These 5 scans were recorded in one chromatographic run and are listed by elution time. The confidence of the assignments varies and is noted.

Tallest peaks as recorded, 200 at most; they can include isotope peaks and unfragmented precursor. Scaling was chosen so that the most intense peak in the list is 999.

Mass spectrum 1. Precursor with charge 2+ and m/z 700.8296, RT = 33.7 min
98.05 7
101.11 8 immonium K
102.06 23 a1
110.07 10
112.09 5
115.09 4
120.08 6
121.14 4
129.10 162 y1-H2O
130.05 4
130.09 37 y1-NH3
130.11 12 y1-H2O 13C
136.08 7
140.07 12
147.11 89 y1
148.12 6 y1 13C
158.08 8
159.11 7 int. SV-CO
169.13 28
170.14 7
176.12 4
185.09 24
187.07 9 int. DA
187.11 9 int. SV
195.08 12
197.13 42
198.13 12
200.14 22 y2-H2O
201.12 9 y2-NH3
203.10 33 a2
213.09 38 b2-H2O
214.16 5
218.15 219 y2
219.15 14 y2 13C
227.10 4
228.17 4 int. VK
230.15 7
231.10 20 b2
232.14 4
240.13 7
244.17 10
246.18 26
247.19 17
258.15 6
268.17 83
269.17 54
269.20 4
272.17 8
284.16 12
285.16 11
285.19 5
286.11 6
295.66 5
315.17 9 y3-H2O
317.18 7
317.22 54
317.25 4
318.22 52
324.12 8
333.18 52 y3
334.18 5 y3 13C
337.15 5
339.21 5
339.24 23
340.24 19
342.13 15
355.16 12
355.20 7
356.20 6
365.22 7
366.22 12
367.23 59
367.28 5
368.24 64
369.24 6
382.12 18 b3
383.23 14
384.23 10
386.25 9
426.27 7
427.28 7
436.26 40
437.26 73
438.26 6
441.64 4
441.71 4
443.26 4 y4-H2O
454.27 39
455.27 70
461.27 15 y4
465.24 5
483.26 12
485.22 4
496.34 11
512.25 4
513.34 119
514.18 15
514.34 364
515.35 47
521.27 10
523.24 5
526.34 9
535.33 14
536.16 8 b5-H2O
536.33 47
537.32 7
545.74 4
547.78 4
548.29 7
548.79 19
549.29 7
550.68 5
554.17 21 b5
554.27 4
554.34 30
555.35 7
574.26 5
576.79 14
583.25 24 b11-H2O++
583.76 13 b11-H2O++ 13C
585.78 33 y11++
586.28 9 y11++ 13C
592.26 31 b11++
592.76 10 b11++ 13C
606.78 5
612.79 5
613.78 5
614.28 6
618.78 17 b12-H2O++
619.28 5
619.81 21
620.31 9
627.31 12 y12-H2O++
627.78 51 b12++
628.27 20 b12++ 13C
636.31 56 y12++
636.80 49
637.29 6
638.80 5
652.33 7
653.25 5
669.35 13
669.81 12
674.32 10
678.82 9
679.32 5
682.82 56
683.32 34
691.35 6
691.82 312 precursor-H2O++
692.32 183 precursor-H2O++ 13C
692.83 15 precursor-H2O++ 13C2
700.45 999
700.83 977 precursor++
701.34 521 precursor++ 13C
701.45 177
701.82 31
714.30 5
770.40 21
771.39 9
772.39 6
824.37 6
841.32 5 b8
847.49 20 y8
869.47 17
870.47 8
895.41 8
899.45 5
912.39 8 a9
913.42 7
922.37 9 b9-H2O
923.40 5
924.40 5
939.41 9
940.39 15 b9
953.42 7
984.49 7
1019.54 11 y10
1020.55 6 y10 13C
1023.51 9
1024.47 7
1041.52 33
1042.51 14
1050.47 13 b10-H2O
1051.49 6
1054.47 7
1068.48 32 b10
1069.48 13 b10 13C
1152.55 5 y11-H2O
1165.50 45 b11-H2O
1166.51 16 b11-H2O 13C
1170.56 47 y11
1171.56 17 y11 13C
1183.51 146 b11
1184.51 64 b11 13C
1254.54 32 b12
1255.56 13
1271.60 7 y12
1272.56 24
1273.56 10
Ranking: {"ETEGDVTSVKDAK, carrying a sodium ion in place of a proton (+21.982 Da) at an undetermined site": "probable"}

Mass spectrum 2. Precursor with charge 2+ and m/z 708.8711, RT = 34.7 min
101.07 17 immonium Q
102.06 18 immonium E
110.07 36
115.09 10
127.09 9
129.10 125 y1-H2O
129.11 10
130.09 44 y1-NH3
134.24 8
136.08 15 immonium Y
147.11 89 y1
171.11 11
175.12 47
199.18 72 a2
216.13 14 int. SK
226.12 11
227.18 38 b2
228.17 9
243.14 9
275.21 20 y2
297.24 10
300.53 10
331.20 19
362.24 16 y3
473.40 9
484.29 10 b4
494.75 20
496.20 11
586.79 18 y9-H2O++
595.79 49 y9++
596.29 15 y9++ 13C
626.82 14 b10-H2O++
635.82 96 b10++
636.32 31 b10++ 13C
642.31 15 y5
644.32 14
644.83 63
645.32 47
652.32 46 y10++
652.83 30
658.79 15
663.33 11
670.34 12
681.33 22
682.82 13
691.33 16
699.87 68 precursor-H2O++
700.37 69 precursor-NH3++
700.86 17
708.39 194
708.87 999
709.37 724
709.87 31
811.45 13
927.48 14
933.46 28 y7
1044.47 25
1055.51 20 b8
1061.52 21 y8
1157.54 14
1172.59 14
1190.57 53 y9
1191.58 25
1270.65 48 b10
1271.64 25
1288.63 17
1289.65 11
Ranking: {"LLEQYKEESKK with a sodium ion in place of a proton (+21.982 Da) (unlocalised)": "probable"}

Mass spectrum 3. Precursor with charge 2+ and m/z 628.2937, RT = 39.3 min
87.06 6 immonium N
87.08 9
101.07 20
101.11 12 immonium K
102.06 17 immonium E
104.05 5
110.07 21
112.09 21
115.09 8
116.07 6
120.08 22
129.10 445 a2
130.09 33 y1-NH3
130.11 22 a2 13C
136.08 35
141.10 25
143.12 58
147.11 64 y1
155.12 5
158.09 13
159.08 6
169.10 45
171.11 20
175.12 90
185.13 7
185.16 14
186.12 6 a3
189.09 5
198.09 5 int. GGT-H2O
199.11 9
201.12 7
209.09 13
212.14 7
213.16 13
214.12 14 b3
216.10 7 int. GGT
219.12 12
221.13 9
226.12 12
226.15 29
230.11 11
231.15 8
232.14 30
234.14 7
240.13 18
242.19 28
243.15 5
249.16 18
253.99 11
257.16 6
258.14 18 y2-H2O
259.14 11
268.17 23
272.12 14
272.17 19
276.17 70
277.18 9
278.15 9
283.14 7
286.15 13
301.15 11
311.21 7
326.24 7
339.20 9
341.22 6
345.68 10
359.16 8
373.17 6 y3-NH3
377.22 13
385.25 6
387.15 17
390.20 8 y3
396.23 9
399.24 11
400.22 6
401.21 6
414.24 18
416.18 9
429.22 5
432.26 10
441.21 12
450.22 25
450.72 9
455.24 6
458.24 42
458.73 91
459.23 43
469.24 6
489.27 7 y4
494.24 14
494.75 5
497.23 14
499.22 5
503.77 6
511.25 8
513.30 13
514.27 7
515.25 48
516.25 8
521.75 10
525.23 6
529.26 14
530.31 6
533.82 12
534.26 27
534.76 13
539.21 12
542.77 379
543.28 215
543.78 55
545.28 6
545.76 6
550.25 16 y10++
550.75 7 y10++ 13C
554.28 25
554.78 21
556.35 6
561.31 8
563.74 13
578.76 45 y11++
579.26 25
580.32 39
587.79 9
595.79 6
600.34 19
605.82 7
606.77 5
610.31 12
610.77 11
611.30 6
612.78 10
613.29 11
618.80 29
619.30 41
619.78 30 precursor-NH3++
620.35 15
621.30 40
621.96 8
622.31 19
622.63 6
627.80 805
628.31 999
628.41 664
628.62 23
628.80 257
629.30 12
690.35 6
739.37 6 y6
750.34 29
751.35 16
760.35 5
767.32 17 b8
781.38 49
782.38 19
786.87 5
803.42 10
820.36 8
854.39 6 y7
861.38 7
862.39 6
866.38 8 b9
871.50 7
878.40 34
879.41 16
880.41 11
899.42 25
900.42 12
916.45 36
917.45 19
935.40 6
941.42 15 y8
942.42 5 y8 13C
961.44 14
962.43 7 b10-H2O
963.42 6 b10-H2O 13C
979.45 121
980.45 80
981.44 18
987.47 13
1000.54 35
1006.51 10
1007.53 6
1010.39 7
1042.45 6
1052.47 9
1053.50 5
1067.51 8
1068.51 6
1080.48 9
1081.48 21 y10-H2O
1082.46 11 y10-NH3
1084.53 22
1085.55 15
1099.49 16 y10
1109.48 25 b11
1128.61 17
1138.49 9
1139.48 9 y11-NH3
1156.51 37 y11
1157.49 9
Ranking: {"VGGTSDVEVNEK + a sodium ion in place of a proton (+21.982 Da) (site open)": "uncertain"}

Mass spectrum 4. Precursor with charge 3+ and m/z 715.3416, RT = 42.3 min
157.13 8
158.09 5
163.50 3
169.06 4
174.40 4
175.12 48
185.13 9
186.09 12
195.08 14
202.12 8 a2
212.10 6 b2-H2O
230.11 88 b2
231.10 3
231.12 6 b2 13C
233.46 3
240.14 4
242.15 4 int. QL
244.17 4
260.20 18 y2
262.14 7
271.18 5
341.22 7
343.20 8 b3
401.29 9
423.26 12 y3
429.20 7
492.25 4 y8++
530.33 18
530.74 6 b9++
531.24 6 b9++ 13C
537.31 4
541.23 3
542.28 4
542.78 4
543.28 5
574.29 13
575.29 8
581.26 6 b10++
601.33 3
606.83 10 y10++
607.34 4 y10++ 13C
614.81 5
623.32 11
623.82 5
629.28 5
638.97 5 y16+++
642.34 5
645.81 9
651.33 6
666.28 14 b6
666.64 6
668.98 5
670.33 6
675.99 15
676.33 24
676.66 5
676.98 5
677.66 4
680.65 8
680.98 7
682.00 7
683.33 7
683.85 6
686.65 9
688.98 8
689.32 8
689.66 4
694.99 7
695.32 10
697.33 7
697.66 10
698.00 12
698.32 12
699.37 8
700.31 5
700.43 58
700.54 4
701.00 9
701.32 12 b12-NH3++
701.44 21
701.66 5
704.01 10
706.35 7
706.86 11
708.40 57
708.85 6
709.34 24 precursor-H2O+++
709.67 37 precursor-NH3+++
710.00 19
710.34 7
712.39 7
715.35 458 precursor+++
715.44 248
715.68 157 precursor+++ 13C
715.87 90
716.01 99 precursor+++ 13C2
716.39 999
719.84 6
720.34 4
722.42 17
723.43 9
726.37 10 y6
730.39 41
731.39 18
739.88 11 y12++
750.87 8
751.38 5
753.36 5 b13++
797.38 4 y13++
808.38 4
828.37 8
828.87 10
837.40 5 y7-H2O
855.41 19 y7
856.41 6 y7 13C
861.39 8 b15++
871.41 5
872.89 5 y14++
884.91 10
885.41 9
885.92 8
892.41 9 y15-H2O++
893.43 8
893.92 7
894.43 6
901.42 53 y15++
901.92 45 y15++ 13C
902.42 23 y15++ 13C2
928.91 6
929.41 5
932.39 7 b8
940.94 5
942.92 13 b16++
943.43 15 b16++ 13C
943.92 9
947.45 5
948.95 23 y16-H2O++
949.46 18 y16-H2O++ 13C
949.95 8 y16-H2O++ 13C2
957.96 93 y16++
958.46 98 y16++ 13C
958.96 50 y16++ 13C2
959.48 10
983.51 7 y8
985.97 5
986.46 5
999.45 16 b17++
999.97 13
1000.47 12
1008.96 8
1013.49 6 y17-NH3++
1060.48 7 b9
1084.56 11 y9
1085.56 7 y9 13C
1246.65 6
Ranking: {"TQLGEDHEKTKESSEYLK with a sodium ion in place of a proton (+21.982 Da) (unlocalised)": "probable"}

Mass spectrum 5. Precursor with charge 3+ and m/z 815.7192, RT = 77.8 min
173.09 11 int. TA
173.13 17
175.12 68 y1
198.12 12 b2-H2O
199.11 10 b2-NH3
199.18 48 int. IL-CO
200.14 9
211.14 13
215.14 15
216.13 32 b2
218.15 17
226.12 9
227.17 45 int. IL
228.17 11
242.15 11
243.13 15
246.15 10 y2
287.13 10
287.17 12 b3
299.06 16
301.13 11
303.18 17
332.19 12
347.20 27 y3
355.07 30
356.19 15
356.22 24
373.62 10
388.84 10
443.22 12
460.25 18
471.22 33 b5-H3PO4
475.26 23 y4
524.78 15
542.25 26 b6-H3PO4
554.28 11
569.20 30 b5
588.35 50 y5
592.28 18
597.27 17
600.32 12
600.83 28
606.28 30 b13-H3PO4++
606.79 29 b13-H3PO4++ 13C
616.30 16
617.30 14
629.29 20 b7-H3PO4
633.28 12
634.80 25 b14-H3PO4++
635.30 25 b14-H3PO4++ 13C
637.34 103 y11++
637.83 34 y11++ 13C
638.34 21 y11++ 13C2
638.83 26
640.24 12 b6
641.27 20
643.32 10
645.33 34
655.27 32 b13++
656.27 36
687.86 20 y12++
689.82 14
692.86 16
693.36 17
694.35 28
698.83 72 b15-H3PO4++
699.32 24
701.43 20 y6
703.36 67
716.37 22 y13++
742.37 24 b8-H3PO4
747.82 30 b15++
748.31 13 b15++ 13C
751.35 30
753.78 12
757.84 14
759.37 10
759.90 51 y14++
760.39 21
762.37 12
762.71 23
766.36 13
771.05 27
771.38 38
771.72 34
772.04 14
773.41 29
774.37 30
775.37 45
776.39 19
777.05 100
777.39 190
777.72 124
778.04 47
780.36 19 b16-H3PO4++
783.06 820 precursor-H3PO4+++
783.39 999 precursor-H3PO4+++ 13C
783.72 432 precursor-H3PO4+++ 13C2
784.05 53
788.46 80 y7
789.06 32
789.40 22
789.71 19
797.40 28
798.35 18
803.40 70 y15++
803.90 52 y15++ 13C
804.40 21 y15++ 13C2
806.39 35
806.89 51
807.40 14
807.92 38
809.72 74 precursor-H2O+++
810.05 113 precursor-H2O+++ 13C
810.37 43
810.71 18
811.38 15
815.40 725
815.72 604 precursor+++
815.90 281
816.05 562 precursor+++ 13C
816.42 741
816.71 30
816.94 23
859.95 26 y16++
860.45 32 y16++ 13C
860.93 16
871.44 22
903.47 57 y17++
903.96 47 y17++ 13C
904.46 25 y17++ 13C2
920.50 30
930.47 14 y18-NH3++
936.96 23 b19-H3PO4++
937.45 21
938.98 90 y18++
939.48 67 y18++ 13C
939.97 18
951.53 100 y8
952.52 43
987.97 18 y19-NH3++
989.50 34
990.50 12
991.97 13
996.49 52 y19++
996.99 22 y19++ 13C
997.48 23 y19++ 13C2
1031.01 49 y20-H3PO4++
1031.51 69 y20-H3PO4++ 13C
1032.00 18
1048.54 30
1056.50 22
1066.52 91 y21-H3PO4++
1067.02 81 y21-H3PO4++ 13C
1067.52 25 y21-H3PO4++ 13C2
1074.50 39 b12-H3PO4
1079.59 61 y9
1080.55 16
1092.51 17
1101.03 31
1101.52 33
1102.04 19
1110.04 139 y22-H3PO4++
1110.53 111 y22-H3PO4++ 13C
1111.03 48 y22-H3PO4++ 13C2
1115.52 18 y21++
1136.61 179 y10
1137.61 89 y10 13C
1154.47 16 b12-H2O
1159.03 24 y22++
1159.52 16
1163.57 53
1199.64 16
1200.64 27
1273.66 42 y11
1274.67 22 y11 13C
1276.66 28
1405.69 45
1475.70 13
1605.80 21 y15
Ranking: {"KSAS[+79.9663]DASISSGTHGQYSILQTAR": "secure"}
Source protein: Synaptojanin-2 (SYNJ2, O15056)
Order not shown by the fragments: none

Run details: Species in the dataset: Homo sapiens and Mus musculus. Peptides were produced with trypsin as the protease. Instrument = Q Exactive.